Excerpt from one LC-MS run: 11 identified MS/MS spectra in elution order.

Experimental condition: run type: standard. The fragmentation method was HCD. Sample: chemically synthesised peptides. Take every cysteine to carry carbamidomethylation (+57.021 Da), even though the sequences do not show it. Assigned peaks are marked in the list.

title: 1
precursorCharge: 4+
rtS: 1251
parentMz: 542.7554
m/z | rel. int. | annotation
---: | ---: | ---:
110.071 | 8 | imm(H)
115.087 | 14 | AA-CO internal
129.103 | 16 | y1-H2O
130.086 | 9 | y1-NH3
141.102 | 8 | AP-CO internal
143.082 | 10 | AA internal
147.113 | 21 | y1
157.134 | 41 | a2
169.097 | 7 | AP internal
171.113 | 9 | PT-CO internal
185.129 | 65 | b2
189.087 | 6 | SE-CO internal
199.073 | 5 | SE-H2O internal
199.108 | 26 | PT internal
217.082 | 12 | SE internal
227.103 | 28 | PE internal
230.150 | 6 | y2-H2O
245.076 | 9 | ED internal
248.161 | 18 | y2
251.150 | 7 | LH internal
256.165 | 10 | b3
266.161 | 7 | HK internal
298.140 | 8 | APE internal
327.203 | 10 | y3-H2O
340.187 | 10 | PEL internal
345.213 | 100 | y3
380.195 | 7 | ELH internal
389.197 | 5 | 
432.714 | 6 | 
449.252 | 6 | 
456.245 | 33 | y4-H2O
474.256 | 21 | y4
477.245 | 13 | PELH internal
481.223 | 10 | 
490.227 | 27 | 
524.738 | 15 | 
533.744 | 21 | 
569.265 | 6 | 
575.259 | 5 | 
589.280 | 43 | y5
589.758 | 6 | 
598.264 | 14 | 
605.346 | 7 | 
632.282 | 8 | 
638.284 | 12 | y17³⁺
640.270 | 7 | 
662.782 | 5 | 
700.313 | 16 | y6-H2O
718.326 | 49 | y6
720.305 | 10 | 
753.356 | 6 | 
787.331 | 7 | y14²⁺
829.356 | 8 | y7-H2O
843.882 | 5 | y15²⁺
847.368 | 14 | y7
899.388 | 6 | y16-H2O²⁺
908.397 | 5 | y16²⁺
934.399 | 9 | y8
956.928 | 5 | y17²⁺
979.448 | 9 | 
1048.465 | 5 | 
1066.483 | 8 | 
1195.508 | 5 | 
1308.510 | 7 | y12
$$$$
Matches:
1. IAAPELHKGDSDSEEDEPTK, probability 99%
Backbone bonds with an ion: 14 of 19

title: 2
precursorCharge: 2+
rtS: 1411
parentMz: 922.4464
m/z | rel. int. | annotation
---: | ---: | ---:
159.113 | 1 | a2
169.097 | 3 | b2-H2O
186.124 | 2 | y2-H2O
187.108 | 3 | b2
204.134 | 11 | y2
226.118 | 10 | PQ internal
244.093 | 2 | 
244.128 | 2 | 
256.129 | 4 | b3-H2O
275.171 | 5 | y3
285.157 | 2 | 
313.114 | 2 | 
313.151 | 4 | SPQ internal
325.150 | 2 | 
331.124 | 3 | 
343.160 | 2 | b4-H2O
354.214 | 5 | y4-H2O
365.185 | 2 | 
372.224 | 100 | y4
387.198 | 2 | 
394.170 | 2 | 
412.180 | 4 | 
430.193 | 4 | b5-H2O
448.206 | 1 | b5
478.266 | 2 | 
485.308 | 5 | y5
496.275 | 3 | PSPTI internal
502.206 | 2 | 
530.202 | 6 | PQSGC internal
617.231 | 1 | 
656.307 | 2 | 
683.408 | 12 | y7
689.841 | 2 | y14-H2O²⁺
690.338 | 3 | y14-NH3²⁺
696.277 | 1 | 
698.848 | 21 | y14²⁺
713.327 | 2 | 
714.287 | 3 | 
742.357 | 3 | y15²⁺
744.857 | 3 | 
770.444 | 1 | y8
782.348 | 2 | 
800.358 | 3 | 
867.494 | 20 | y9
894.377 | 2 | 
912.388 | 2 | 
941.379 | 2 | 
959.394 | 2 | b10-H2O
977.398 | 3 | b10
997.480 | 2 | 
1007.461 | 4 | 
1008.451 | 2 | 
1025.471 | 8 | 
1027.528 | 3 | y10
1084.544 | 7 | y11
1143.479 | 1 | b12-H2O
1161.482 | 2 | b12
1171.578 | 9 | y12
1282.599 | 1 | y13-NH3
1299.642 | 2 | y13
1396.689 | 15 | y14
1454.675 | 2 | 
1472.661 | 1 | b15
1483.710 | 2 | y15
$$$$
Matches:
1. VSSSSPQSGCPSPTIPAGK, probability 99%
Backbone bonds with an ion: 14 of 18

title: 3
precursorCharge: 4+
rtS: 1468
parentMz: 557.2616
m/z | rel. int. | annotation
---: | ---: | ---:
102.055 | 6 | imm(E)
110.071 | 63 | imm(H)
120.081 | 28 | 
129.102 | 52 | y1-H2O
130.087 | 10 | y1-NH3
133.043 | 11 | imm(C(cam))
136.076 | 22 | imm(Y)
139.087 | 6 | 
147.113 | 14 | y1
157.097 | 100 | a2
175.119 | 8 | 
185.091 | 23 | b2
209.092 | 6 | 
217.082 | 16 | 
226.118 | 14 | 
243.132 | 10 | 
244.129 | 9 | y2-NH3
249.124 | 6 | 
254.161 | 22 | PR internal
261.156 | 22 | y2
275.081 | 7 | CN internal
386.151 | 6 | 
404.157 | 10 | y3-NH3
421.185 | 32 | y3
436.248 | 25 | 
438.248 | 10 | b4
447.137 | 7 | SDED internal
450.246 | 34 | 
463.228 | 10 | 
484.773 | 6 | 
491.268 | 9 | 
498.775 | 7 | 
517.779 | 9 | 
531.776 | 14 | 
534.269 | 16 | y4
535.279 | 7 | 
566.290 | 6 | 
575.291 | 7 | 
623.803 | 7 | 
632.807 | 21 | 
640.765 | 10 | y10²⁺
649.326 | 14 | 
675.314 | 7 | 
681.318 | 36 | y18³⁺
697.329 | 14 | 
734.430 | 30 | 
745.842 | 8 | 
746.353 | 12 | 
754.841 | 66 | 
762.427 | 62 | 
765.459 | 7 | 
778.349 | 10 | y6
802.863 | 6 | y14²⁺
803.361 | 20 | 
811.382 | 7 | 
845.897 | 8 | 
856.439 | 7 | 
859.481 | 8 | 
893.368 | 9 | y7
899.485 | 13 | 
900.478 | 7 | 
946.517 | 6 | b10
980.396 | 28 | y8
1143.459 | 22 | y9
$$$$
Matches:
1. SPPRPSPGGLHYSDEDICNK, probability 99%
Backbone bonds with an ion: 12 of 19

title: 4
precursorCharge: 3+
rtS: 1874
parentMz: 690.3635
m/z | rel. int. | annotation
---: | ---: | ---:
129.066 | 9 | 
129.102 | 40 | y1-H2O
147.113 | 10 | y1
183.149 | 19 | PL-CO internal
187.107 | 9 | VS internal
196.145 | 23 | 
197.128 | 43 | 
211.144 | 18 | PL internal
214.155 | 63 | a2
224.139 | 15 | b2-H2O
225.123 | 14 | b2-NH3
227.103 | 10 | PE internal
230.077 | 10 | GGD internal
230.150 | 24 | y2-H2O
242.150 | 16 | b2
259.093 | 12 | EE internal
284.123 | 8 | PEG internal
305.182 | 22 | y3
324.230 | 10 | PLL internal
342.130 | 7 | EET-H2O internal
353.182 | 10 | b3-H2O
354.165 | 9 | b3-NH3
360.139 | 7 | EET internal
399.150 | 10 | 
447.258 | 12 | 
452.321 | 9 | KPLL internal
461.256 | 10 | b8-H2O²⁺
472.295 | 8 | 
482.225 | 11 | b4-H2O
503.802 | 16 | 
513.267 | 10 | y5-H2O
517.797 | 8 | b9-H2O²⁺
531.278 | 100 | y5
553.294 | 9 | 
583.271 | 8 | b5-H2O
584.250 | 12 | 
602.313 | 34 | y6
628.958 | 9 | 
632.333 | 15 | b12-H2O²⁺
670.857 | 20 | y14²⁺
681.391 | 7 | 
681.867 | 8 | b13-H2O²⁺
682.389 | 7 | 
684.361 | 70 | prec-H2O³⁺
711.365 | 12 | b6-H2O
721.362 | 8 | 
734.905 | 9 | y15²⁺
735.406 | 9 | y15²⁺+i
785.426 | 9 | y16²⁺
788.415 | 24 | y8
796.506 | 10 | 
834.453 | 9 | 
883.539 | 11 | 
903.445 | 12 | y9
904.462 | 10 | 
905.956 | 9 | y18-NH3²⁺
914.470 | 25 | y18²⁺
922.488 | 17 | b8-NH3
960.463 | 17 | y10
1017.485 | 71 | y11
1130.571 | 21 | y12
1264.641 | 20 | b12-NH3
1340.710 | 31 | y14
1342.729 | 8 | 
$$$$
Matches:
1. QIEETKPLLGGDVSAPEGTK, probability 99%
Backbone bonds with an ion: 13 of 19

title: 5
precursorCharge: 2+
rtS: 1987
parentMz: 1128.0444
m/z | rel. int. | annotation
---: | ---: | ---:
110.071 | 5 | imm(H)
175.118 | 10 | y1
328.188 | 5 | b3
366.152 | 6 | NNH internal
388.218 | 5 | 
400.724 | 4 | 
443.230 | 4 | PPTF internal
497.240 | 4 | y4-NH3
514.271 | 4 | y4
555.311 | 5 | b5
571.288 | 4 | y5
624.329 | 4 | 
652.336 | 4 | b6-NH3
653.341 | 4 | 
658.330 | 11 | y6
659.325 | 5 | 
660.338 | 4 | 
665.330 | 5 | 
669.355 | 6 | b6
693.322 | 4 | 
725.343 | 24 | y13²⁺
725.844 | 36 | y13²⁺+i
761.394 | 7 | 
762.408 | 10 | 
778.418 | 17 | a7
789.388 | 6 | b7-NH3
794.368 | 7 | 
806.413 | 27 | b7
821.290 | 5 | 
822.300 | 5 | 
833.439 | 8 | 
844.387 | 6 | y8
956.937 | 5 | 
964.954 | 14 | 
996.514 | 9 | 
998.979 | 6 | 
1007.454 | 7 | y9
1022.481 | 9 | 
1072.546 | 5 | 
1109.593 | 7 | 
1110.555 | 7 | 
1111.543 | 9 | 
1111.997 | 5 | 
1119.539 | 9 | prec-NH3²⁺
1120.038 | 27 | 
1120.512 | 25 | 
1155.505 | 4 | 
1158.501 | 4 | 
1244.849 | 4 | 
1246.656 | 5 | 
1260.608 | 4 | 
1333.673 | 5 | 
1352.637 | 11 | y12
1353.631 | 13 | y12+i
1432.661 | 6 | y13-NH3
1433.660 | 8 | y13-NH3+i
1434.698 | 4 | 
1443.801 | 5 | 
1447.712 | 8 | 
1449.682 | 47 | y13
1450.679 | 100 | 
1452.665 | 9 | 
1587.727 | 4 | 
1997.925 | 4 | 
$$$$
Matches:
1. IVDLNNHPPTFYGESGPQNR, probability 99%
Backbone bonds with an ion: 11 of 19
Likely interfering peptide: FIEAGQYNSHLYGTSVQSVR (2+), giving 996.514 = y9; 1109.593 = y10; 1246.656 = y11; 1333.673 = y12

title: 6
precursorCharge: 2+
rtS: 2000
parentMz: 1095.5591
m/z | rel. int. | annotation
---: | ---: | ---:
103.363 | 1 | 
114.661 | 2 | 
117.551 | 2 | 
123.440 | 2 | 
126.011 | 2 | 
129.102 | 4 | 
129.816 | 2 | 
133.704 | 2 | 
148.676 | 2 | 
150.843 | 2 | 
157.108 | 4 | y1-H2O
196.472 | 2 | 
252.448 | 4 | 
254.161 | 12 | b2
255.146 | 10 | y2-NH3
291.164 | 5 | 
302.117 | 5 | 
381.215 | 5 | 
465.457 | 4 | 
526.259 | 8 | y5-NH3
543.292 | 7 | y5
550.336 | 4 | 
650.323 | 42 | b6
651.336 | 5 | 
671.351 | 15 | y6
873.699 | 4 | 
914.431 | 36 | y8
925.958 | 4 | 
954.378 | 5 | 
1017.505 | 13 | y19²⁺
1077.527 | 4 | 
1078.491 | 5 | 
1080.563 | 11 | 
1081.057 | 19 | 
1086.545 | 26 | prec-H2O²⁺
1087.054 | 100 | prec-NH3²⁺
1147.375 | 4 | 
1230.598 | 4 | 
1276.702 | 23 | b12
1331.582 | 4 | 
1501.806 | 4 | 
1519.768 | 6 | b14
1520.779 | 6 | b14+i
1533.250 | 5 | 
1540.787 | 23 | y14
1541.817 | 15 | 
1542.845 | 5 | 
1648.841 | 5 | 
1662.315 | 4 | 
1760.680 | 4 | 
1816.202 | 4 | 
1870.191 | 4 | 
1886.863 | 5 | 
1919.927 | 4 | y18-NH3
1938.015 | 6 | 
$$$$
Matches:
1. RPPSPDVIVLSDNEQPSSPR, probability 90%
Backbone bonds with an ion: 6 of 19

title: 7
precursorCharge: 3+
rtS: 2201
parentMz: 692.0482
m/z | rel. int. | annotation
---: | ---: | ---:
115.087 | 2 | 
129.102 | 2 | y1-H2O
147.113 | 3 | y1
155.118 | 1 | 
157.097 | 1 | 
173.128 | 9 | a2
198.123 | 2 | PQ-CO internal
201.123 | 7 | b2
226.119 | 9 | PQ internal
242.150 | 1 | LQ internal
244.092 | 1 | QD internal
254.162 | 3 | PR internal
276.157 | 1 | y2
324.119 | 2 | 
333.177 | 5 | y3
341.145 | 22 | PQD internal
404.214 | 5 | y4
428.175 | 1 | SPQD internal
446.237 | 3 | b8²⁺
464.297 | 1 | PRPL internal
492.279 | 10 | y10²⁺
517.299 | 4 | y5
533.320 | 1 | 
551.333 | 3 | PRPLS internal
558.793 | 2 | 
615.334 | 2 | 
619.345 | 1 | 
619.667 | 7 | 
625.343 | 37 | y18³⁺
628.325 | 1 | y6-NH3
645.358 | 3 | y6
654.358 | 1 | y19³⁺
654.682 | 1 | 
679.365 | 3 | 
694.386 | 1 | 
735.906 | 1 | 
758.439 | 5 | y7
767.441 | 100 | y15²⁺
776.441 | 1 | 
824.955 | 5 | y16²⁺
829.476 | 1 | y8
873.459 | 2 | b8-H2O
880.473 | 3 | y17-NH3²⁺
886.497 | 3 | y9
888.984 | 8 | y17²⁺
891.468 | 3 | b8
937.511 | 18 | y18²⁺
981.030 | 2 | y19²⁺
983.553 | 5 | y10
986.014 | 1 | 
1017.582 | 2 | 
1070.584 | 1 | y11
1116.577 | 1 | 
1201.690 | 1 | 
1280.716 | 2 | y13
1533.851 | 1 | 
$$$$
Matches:
1. LSPQDPRPLSPGALQLAGEK, probability 99%
Backbone bonds with an ion: 18 of 19

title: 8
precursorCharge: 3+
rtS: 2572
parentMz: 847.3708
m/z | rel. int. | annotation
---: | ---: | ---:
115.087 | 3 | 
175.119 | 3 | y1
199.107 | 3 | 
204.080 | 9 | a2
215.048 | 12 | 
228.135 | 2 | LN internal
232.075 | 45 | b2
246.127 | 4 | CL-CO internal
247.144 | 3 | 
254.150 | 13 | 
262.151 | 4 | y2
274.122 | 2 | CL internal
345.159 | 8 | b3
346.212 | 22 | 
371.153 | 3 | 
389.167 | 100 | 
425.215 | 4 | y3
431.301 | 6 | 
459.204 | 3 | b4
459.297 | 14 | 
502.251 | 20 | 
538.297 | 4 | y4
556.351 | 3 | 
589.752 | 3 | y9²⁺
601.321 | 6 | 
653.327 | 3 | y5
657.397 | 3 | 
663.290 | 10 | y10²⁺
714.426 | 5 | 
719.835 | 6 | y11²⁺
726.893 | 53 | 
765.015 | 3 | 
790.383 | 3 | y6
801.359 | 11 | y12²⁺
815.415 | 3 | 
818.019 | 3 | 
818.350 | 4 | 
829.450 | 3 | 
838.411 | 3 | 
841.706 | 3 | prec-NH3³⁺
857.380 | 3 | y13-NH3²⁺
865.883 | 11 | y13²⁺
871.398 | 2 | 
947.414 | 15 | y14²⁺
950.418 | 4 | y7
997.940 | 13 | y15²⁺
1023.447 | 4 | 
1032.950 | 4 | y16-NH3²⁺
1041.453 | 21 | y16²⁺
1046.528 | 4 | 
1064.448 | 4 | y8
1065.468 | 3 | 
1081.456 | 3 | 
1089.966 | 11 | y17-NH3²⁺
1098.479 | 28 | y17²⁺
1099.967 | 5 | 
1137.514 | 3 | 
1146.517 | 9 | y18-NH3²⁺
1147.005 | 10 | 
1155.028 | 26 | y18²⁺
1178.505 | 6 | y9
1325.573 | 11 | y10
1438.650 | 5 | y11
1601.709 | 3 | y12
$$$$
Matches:
1. ACLNSTYEYIFNNCHDLYSR, probability 99%
Backbone bonds with an ion: 18 of 19

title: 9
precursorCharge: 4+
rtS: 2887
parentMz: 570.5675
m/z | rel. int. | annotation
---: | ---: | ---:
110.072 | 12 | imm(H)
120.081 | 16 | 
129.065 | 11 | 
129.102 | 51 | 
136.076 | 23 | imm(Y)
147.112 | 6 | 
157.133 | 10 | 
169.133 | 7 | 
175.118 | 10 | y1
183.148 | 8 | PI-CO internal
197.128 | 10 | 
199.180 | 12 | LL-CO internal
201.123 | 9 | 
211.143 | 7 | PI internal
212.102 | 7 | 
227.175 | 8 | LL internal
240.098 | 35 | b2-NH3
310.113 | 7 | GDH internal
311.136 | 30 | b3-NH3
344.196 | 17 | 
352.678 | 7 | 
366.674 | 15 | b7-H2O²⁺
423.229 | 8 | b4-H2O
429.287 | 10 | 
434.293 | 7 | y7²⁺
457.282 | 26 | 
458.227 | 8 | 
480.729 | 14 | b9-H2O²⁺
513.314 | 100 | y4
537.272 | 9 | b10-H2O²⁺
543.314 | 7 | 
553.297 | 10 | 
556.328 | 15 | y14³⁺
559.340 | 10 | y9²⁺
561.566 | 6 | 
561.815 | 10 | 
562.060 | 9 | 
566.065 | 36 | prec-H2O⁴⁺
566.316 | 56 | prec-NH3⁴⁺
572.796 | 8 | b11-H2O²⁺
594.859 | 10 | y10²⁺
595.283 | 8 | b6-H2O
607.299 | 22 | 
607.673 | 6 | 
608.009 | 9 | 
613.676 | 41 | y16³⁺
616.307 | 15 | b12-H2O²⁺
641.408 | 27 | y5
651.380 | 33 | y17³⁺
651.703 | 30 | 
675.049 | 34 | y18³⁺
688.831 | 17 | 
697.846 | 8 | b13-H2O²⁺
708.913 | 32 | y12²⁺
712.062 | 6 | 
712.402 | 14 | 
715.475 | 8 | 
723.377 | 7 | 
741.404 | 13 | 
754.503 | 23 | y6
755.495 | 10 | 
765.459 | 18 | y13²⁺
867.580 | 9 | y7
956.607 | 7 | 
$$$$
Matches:
1. QQALGDHLDLASYLLKPIQR, probability 99%
Backbone bonds with an ion: 13 of 19

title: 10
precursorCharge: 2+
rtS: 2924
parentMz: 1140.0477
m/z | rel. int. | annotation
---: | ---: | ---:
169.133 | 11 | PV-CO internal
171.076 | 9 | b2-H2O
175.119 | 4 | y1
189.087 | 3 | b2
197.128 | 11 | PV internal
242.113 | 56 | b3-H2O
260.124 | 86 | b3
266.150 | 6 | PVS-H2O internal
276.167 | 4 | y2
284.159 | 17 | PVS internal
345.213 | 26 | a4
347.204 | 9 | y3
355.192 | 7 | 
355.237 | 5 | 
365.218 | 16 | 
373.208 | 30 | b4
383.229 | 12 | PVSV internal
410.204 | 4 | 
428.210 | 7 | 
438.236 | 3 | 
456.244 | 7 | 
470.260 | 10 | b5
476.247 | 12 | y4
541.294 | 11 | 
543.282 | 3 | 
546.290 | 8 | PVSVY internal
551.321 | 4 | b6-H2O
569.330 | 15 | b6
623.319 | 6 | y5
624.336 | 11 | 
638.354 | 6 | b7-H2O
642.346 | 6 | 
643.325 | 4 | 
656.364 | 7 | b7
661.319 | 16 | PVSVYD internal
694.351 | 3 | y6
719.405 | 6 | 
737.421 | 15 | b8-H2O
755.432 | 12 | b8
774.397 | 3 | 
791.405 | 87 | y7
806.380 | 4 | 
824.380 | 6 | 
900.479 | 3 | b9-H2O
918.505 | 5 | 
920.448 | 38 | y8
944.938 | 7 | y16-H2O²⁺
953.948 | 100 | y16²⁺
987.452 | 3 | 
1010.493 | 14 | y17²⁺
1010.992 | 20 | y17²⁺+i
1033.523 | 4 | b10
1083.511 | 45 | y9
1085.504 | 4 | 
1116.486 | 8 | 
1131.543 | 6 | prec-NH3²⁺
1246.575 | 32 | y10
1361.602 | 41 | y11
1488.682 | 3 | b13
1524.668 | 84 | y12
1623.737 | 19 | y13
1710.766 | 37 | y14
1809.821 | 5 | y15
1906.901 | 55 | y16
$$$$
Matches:
1. TSALPVSVYDYYEPAFEATR, probability 99%
Backbone bonds with an ion: 18 of 19

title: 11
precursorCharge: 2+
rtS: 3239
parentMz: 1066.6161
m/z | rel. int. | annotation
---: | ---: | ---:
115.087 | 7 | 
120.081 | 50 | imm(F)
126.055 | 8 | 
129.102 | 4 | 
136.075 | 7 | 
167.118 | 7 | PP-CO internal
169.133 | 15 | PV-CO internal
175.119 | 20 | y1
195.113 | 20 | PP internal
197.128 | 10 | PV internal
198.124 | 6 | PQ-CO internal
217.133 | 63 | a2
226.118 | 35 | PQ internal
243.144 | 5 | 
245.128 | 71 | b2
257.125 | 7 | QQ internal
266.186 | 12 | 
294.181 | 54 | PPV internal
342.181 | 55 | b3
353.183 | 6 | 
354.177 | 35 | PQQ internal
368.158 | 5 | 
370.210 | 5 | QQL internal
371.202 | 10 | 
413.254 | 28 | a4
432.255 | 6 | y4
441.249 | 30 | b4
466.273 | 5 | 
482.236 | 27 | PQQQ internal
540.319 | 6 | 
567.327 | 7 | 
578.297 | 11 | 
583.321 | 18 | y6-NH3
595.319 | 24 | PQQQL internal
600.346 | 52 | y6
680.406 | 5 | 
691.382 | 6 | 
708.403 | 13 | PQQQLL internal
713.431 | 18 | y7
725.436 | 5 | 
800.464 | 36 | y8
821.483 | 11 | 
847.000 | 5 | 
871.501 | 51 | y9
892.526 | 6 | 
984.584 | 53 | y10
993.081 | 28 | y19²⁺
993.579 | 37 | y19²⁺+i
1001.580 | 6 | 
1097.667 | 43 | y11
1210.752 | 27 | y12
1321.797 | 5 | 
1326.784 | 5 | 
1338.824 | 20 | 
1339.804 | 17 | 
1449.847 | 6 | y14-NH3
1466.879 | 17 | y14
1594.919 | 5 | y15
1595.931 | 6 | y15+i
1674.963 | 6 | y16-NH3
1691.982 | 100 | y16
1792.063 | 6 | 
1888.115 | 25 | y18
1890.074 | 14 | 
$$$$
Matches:
1. FPPVPQQQLLLASLPAGSLR, probability 99%
Backbone bonds with an ion: 15 of 19